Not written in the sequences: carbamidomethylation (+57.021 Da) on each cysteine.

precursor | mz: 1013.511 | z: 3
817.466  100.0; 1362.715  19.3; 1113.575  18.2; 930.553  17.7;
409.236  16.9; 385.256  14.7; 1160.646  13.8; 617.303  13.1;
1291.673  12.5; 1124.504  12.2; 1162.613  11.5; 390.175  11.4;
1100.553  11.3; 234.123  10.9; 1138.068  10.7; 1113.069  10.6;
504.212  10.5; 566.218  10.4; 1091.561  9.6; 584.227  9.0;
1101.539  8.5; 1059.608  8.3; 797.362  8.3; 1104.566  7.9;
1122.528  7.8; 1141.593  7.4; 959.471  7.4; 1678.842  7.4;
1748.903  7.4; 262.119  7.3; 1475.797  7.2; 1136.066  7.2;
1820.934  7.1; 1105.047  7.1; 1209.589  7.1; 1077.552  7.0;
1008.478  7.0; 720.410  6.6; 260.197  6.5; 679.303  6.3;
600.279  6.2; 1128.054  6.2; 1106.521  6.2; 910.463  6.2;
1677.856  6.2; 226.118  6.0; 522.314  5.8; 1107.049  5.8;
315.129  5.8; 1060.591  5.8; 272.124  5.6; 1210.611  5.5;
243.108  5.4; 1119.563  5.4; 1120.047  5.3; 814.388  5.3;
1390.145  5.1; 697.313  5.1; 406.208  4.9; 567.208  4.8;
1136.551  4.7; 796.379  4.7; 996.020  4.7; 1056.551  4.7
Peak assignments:
385.256 y3+ +PIR
522.314 y4+ +H
720.410 y6+ +PT
817.466 y7+ +P
409.236 y7++
930.553 y8+ +L
1160.646 y10+ +TE
1291.673 y11+ +M
1362.715 y12+ +A
1475.797 y13+ +I
1677.856 y15+ +SD
1748.903 y16+ +A
910.463 y17++ +A
996.020 y18++ +K[Carbamyl]
1077.552 y19++ +Y
1113.069 y20++ +A
1162.613 y21++ +V
272.124 b3+ +EAA
814.388 b8+
1104.566 y20-NH3++
584.227 b6-H2O+
697.313 b7-H2O+
796.379 b8-H2O+
797.362 b8-NH3+
315.129 AEN internal
406.208 AYK[Carbamyl] internal
1113.575 y20++ iso1
Likeliest peptide: EAAENSLVAYK[Carbamyl]AASDIAMTELPPTHPIR 99%
Modifications: carbamylation on K11
Calculated mass: 3037.5179 Da
Backbone bonds with an ion: 17 of 27
Source protein: 14-3-3 protein epsilon (YWHAE, P62258)
Location: 143-170
Organism: Homo sapiens
Precursor neutral mass: 3037.511 Da

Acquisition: The sample was obtained from Homo sapiens. The protease here was trypsin. The peptide ions were fragmented by HCD.